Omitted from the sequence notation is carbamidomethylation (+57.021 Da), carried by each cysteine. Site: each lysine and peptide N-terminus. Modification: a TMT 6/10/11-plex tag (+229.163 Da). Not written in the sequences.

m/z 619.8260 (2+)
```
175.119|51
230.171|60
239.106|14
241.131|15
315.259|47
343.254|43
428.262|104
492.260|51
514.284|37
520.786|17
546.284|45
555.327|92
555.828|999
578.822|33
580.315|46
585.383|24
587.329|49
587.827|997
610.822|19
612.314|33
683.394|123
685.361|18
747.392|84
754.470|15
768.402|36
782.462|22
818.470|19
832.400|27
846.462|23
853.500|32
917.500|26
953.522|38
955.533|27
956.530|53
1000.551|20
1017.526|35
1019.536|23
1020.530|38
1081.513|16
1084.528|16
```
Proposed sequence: LM(+15.99)AADVAM(+15.99)R [strong]
Modified residues: oxidation on M2 and oxidation on M8
Calculated mass: 1237.6362 Da
Mass error: +1.0 ppm
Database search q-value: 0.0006
Taxon: Chlamydomonas reinhardtii
Residues whose order the peaks leave open: M2-D5
Identified fragments:
```
175.119|51 = y1
230.171|60 = whole tag
239.106|14 = ?
241.131|15 = ?
315.259|47 = a1
343.254|43 = b1
428.262|104 = y4-CH4SO
492.260|51 = y4
514.284|37 = ?
520.786|17 = ?
546.284|45 = ?
555.327|92 = ?
555.828|999 = ?
578.822|33 = ?
580.315|46 = ?
585.383|24 = ?
587.329|49 = ?
587.827|997 = precursor-CH4SO^2+
610.822|19 = precursor-H2O^2+
612.314|33 = ?
683.394|123 = b5-CH4SO
685.361|18 = y7-CH4SO
747.392|84 = b5
754.470|15 = ?
768.402|36 = ?
782.462|22 = b6-CH4SO
818.470|19 = a6
832.400|27 = y8-CH4SO
846.462|23 = b6
853.500|32 = b7-CH4SO
917.500|26 = b7
953.522|38 = ?
955.533|27 = ?
956.530|53 = ?
1000.551|20 = ?
1017.526|35 = ?
1019.536|23 = ?
1020.530|38 = ?
1081.513|16 = ?
1084.528|16 = ?
```

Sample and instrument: Origin (species): Chlamydomonas reinhardtii. The sample: material: extracellular vesicles from culture medium. The protease used was trypsin. MS/MS on Orbitrap Fusion, fragmentation by HCD.